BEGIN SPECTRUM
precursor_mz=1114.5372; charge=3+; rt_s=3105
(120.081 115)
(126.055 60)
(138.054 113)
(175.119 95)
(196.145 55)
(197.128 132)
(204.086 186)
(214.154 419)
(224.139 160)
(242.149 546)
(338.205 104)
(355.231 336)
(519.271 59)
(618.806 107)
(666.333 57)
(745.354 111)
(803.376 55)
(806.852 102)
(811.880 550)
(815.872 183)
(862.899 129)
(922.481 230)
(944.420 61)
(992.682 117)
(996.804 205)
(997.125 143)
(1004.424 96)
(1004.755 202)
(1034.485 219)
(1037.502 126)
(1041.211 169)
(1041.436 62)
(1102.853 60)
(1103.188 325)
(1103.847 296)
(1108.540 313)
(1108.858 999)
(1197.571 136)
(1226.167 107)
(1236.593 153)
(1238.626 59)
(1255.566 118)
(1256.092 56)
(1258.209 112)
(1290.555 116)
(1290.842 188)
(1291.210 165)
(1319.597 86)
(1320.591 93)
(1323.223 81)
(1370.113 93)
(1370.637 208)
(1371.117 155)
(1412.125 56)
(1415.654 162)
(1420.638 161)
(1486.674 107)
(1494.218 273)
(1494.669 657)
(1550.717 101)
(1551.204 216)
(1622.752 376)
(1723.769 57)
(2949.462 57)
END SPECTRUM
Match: QLIFTTEDNGKENKTPSSDAQDKQFGTWR 99%
Modifications: none | Chemical formula: C144H221N41O51 | Precursor mass error: -1.9 ppm | Share of listed intensity explained: 50% | Source protein: Translin-associated protein X (TSNAX, Q99598) | Taxon: Homo sapiens
Assignments:
175.119,y1
519.271,y4
666.333,y5
922.481,y7
1037.502,y8
1236.593,y10
618.806,y10^2+
1622.752,y14
811.880,y14^2+
1723.769,y15
1197.571,y21^2+
1319.597,y23^2+
1370.113,y24^2+
1420.638,y25^2+
1494.218,y26^2+
1550.717,y27^2+
242.149,b2
355.231,b3
803.376,y14-17^2+
1412.125,y25-17^2+
224.139,b2-18
338.205,b3-17
214.154,a2
1108.540,precursor-18^3+
1108.858,precursor-17^3+
120.081,immonium F

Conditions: Organism: Homo sapiens. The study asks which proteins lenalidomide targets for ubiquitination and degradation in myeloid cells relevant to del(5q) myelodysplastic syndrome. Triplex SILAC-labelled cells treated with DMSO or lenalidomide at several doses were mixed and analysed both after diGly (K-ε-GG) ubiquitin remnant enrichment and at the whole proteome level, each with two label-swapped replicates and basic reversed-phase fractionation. Recorded for this sample: extract: whole proteome; method: triplex SILAC (light/medium/heavy), basic reversed-phase fractionation, Q Exactive; silac mix: light lenalidomide 1 uM, medium lenalidomide 10 uM, heavy DMSO; fraction: 07. Protein digestion was performed with trypsin. Fragmentation type: HCD.